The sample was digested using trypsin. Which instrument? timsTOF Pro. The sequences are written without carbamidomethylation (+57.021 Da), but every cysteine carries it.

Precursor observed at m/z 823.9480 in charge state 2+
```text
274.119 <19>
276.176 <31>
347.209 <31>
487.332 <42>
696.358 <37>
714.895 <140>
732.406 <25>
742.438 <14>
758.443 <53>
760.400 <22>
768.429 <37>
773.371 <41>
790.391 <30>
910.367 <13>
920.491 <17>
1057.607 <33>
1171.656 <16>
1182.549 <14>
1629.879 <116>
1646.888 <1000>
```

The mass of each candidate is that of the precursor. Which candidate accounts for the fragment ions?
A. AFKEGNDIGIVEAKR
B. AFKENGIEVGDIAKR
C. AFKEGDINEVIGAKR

Answer B: AFKENGIEVGDIAKR. Ion types: b and y; matched: 3 for A, 7 for B and 3 for C.

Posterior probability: 99%
Peak assignments: 487.332 -> y4, 758.443 -> y7, 1057.607 -> y10, 1171.656 -> y11, 714.895 -> y13^2, 347.209 -> b3, 760.400 -> b7, 732.406 -> a7, 1646.888 -> parent